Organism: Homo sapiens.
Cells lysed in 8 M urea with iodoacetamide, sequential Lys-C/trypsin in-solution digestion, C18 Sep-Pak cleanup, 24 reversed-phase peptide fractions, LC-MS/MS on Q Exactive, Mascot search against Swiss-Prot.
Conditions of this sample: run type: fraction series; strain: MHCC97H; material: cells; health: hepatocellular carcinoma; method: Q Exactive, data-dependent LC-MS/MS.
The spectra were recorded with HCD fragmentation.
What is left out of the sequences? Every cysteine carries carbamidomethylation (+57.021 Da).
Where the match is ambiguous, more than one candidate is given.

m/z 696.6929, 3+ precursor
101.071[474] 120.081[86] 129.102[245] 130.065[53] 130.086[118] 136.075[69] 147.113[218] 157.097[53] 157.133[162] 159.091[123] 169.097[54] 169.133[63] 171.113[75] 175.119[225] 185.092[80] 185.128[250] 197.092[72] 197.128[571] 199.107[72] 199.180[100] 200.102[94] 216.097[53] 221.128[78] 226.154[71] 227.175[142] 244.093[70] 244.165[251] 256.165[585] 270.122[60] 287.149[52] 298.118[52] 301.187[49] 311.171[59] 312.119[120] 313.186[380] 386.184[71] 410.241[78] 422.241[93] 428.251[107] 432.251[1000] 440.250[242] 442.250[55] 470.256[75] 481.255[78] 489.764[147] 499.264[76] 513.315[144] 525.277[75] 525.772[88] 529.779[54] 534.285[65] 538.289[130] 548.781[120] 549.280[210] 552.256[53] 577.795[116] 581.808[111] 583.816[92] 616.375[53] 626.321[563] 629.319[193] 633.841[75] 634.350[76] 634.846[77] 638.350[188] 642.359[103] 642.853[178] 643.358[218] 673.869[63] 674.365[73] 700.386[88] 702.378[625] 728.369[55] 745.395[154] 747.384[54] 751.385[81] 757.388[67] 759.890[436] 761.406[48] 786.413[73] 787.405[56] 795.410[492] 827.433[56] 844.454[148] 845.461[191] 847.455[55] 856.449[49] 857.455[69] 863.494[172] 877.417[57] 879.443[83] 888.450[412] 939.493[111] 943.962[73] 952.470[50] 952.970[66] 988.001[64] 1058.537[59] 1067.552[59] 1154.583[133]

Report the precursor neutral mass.
The value is 2087.057 Da, the product of (m/z − 1.00728) and 3.

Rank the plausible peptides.
1. IAQWADGAISPN[+0.9840]GHRPQLR [near certain]

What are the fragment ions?
175.119 y1, 513.315 y4, 863.494 y7, 432.251 y7(2+), 489.764 y8(2+), 538.289 y9(2+), 581.808 y10(2+), 638.350 y11(2+), 673.869 y12(2+), 702.378 y13(2+), 759.890 y14(2+), 795.410 y15(2+), 888.450 y16(2+), 952.470 y17(2+), 988.001 y18(2+), 185.128 b2, 313.186 b3, 499.264 b4, 1058.537 y9-NH3, 529.779 y9-NH3(2+), 751.385 y14-NH3(2+), 879.443 y16-H2O(2+), 943.962 y17-NH3(2+), 481.255 b4-H2O, 157.133 a2, 244.093 ADG internal, 386.184 AQW internal, 101.071 Imm-Q, 159.091 Imm-W, 674.365 y12(2+) M+1, 952.970 y17(2+) M+1